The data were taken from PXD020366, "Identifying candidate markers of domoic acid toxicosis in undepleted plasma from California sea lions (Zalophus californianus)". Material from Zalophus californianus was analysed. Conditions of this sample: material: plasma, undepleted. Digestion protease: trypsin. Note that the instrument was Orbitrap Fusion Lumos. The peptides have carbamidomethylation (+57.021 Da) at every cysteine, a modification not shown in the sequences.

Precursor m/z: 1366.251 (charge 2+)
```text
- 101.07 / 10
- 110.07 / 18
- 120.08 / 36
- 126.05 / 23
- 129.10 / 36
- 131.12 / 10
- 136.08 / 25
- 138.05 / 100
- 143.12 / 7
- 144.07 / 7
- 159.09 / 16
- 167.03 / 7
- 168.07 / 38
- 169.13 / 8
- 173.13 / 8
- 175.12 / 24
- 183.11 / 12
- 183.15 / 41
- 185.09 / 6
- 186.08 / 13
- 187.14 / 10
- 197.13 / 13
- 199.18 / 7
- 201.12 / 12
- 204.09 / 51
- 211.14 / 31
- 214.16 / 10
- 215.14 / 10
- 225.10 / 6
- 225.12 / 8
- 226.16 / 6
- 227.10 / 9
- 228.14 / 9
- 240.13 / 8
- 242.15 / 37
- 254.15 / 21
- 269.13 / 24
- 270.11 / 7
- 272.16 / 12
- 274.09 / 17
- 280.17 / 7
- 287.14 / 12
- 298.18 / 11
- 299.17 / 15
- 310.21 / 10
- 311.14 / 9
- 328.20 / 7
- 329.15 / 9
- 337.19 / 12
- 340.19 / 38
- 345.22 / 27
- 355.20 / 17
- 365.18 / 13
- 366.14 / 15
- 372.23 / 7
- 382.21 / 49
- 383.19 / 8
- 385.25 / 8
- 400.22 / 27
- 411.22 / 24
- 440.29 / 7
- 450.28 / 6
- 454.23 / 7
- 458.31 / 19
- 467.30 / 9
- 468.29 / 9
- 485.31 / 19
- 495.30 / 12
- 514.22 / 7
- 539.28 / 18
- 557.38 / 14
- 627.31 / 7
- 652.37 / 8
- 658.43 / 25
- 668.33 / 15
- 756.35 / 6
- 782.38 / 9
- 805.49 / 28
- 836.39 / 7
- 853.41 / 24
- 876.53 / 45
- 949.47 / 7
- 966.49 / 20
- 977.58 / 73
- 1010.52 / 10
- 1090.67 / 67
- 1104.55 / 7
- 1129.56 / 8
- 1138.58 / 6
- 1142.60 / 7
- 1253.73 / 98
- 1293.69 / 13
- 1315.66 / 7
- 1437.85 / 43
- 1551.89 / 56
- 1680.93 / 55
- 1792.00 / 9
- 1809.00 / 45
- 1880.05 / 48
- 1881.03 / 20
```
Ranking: {"LQGTLPIEAQENALYLTAFTVIGIR": 0.99}
PTMs: none | Molecular formula: C125H203N31O37 | Theoretical neutral mass: 2730.4956 Da | Share of listed intensity explained: 61% | Backbone bonds with an ion: 18 of 24 | Neutral mass: 2730.487 Da | Order taken from the database: L1-Q2, L5-E8, A13-L14, G23-I24
Peak annotations: 175.12 [y1 +R] | 345.22 [y3 +GI] | 458.31 [y4 +I] | 557.38 [y5 +V] | 658.43 [y6 +T] | 805.49 [y7 +F] | 876.53 [y8 +A] | 977.58 [y9 +T] | 1090.67 [y10 +L] | 1253.73 [y11 +Y] | 1437.85 [y13 +AL] | 1551.89 [y14 +N] | 1680.93 [y15 +E] | 1809.00 [y16 +Q] | 1880.05 [y17 +A] | 242.15 [b2 +LQ] | 299.17 [b3 +G] | 400.22 [b4 +T] | 328.20 [y3-NH3] | 225.12 [b2-NH3] | 382.21 [b4-H2O] | 383.19 [b4-NH3] | 495.30 [b5-H2O] | 214.16 [a2] | 173.13 [internal-TV-CO] | 183.11 [internal-TV-H2O] | 183.15 [internal-LP-CO] | 187.14 [internal-TL-CO] | 197.13 [internal-TL-H2O] | 201.12 [internal-TV] | 211.14 [internal-LP] | 215.14 [internal-TL] | 254.15 [internal-GTL-H2O] | 269.13 [internal-QGT-H2O] | 272.16 [internal-GTL] | 287.14 [internal-QGT] | 340.19 [internal-PIE] | 411.22 [internal-PIEA] | 539.28 [internal-PIEAQ] | 668.33 [internal-PIEAQE] | 101.07 [Q immonium] | 120.08 [F immonium] | 136.08 [Y immonium]